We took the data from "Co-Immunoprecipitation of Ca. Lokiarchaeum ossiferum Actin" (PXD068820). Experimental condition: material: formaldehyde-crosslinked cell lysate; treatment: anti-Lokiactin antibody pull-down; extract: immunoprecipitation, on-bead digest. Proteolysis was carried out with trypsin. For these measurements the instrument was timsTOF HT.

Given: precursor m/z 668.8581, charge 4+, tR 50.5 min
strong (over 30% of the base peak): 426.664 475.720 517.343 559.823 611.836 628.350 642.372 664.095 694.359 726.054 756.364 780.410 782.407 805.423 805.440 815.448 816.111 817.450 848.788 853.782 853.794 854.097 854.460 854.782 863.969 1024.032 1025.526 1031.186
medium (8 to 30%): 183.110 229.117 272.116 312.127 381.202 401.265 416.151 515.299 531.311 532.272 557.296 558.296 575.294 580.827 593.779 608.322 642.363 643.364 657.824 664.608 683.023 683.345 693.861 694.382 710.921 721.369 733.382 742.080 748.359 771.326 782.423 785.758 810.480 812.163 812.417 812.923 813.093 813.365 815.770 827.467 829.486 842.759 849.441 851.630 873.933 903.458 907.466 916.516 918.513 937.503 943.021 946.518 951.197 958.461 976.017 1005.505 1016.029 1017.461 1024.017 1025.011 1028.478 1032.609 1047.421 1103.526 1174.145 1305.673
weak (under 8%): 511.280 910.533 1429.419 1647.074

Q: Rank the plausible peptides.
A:
- IDVGLKPSSEFLMHSIIYQNRPK	very high, 99%

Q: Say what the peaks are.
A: {"b2": 229.117, "y9²⁺": 559.823, "y21⁴⁺": 611.836, "y10²⁺": 628.350, "y5": 642.372, "precursor-NH3⁴⁺": 664.608, "y17³⁺": 683.023, "y11²⁺": 693.861, "y20³⁺": 782.423, "y6": 805.423, "b8": 810.480, "b15-H2O²⁺": 812.417, "b15-H2O²⁺ iso1": 812.923, "y21³⁺": 815.448, "y22³⁺": 853.782, "y7": 918.513, "b18²⁺": 1016.029, "y17²⁺": 1024.032}